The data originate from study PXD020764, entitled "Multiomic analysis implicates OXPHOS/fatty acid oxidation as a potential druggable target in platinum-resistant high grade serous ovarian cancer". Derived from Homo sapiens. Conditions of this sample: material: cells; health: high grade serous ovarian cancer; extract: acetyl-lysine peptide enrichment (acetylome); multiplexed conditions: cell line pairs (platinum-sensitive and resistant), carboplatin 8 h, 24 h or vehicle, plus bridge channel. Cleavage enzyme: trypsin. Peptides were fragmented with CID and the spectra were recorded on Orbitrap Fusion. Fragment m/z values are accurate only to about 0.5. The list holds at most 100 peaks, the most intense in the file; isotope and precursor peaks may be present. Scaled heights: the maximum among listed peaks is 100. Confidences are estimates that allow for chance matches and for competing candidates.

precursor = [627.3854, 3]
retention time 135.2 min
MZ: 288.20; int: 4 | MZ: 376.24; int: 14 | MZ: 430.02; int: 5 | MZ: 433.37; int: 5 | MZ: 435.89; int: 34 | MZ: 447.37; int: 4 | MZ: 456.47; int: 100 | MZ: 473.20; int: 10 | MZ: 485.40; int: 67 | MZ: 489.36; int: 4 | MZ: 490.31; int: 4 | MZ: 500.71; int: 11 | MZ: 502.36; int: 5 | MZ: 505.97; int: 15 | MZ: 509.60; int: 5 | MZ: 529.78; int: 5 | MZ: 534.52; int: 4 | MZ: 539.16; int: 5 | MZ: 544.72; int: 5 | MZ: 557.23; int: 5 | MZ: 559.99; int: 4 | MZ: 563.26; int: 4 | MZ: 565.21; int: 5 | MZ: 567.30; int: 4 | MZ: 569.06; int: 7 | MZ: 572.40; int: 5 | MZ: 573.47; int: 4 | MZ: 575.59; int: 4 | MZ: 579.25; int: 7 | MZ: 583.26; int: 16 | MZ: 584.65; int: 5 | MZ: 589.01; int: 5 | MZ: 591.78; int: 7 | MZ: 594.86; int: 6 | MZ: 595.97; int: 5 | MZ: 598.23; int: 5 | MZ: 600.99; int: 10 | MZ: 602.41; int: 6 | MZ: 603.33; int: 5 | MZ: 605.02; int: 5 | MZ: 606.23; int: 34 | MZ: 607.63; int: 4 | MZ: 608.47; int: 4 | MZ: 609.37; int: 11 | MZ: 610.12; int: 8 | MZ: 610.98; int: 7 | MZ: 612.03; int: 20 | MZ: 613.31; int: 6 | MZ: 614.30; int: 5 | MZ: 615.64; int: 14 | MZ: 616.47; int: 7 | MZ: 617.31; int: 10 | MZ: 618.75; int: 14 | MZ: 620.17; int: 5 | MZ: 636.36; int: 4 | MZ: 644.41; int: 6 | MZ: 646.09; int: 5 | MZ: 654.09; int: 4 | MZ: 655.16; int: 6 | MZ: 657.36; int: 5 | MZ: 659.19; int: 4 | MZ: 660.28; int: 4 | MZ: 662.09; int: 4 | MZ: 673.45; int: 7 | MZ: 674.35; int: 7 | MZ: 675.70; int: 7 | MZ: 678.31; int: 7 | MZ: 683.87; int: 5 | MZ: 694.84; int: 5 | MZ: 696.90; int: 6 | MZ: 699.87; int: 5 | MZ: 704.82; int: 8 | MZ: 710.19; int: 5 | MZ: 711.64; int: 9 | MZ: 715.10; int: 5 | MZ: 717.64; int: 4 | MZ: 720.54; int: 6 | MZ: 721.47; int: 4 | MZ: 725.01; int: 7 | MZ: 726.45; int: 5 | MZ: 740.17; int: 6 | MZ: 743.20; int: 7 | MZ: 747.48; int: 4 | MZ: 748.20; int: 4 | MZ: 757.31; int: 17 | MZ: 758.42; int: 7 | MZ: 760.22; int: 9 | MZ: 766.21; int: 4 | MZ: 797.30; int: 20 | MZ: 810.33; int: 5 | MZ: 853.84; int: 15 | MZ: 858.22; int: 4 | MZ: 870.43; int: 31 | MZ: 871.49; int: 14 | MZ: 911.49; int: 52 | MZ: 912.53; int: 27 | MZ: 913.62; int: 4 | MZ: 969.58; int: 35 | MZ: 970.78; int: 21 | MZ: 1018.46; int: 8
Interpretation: [+229.1629]-LDADLLVPASVK[+42.0106]VLR
Certainty: very high
Elemental formula: C83[13C]4H151N20[15N]O24; Calculated monoisotopic mass: 1879.1345 Da; Precursor error: -0.1 ppm; Intensity explained: 46%; Bond coverage: 8 of 14; Order not shown by the fragments: L1-D2, A3-D4, P8-V11, K12-V13
Labelled peaks: 288.20 -> y2 | 435.89 -> b6^2 | 456.47 -> y8^2 | 485.40 -> b7^2 | 505.97 -> y9^2 | 557.23 -> y4 | 618.75 -> y11^2 | 644.41 -> b4 | 711.64 -> y13^2 | 757.31 -> b5 | 758.42 -> b5 iso1 | 797.30 -> b13^2 or y7-17 | 853.84 -> b14^2 | 870.43 -> b6 | 871.49 -> b6 iso1 | 911.49 -> y8 | 912.53 -> y8 iso1 | 969.58 -> b7